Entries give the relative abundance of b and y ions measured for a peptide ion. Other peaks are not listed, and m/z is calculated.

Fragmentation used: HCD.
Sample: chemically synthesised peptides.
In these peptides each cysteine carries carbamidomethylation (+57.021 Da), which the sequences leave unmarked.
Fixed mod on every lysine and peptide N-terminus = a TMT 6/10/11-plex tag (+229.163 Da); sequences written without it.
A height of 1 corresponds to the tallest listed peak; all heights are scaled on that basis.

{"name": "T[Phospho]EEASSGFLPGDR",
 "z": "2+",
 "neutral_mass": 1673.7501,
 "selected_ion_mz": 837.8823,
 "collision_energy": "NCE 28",
 "mz": [175.119,290.146,347.167,411.184,444.220,540.227,557.304,669.269,704.373,740.307,761.394,827.339,848.426,935.458,971.392,1006.495,1118.460,1135.538,1231.545,1264.580,1500.646],
 "abundance": [0.92,0.03,0.05,0.52,1.00,0.14,0.21,0.25,0.07,0.16,0.19,0.05,0.19,0.24,0.04,0.42,0.17,0.26,0.38,0.37,0.14],
 "label": ["y1","y2","y3","b1","y4","b2","y5","b3","y6","b4","y7","b5","y8","y9","b7","y10","b8","y11","b9","y12","b12"]}

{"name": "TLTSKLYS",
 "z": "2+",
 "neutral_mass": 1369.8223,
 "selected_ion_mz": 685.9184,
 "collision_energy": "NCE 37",
 "mz": [331.218,444.302,495.323,545.350,551.865,632.382,633.397,739.455,826.487,927.535,1040.619],
 "abundance": [0.91,0.57,0.95,0.42,1.00,0.26,0.87,0.16,0.32,0.36,0.27],
 "label": ["b1","b2","b5^2","b3","b6^2","b4","b7^2","y4","y5","y6","y7"]}

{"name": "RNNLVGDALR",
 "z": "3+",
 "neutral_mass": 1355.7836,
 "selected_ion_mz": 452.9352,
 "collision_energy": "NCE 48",
 "mz": [175.119,193.639,250.661,288.203,307.682,359.240,364.224,386.271,413.758,429.246,442.269,474.267,499.783,531.289,614.357,630.357,727.441,743.441,971.527,998.558],
 "abundance": [1.00,0.16,0.11,0.07,0.31,0.55,0.12,0.05,0.05,0.02,0.06,0.05,0.33,0.26,0.07,0.10,0.03,0.03,0.01,0.02],
 "label": ["y1","b1^2","b2^2","y2","b3^2","y3","b4^2","b1","b5^2","y8^2","b6^2","y4","b7^2","y5","b3","y6","b4","y7","y9","b7"]}

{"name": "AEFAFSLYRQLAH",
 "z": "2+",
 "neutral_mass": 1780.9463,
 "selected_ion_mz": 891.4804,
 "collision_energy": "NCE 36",
 "mz": [156.077,227.114,301.207,340.198,430.250,468.257,577.318,624.358,648.355,657.856,721.885,778.427,787.421,795.424,813.946,882.456,900.505,987.537,995.540,1134.605,1158.603,1205.643,1314.704,1352.711,1442.763,1481.754,1555.847],
 "abundance": [1.00,0.37,0.55,0.10,0.86,0.07,0.46,0.06,0.59,0.35,0.28,0.34,0.22,0.41,0.44,0.62,0.07,0.19,0.34,0.20,0.14,0.19,0.07,0.26,0.03,0.17,0.04],
 "label": ["y1","y2","b1","y3","b2","y4","b3","y5","b4","b9^2","b10^2","b11^2","y6","b5","b12^2","b6","y7","y8","b7","y9","b8","y10","b9","y11","b10","y12","b11"]}

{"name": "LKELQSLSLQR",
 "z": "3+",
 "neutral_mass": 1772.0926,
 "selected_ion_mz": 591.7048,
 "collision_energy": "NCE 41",
 "mz": [175.119,303.178,343.254,350.760,415.281,416.262,471.823,503.294,535.852,579.368,616.378,635.910,679.426,700.512,703.410,715.930,735.968,829.555,831.468,942.639,944.552,1070.697,1073.595,1157.729,1357.846],
 "abundance": [1.00,0.10,0.27,0.20,0.87,0.10,0.44,0.24,0.78,0.87,0.14,0.32,0.43,0.04,0.39,0.29,0.04,0.07,0.28,0.05,0.32,0.04,0.23,0.04,0.03],
 "label": ["y1","y2","b1","b2^2","b3^2","y3","b4^2","y4","b5^2","b6^2","y5","b7^2","b8^2","b2","y6","y10^2","b9^2","b3","y7","b4","y8","b5","y9","b6","b8"]}

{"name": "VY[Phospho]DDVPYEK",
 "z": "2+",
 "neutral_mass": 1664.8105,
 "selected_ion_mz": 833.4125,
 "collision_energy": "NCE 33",
 "mz": [329.239,376.276,505.318,572.268,668.382,687.295,765.434,802.322,864.503,901.391,979.530,998.443,1094.557,1161.507,1290.549,1337.586],
 "abundance": [0.31,0.50,0.18,0.07,0.06,0.32,1.00,0.97,0.42,0.50,0.16,0.02,0.04,0.04,0.08,0.06],
 "label": ["b1","y1","y2","b2","y3","b3","y4","b4","y5","b5","y6","b6","y7","b7","b8","y8"]}

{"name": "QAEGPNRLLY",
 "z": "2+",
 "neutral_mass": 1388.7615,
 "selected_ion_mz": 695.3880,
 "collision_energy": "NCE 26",
 "mz": [295.165,358.229,429.266,491.767,548.309,558.308,604.851,615.330,775.446,826.426,832.468,961.510,1032.547],
 "abundance": [0.10,0.37,0.23,0.45,0.16,0.92,1.00,0.20,0.10,0.10,0.77,0.21,0.55],
 "label": ["y2","b1","b2","b7^2","b8^2","b3","b9^2","b4","y6","b6","y7","y8","y9"]}

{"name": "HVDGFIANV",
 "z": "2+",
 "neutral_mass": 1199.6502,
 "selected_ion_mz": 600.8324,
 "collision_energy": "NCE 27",
 "mz": [118.086,232.129,303.166,319.677,367.229,393.211,416.250,449.753,466.298,485.271,542.293,581.324,638.346,785.414,898.498,969.536,1083.578],
 "abundance": [0.02,0.53,0.24,0.06,0.06,0.73,0.04,1.00,0.08,0.61,0.37,0.16,0.12,0.93,0.55,0.48,0.04],
 "label": ["y1","y2","y3","b4^2","b1","b5^2","y4","b6^2","b2","b7^2","b8^2","b3","b4","b5","b6","b7","b8"]}

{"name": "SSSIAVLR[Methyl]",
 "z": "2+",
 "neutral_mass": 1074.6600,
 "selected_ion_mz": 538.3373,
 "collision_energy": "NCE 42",
 "mz": [189.135,302.219,317.202,401.287,404.234,472.324,491.266,585.408,604.350,672.440,675.387,759.472,774.456,887.540],
 "abundance": [1.00,0.05,0.11,0.03,0.07,0.07,0.30,0.04,0.43,0.05,0.83,0.08,0.25,0.04],
 "label": ["y1","y2","b1","y3","b2","y4","b3","y5","b4","y6","b5","y7","b6","b7"]}

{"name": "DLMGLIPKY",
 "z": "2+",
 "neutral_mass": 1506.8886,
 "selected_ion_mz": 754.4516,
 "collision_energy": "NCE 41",
 "mz": [345.197,458.281,539.339,589.322,636.392,646.343,663.915,749.476,759.427,862.560,872.511,919.581,1050.622,1163.706],
 "abundance": [0.47,0.29,0.09,0.25,1.00,0.70,0.03,0.11,0.81,0.01,0.29,0.06,0.03,0.02],
 "label": ["b1","b2","y2","b3","y3","b4","b8^2","y4","b5","y5","b6","y6","y7","y8"]}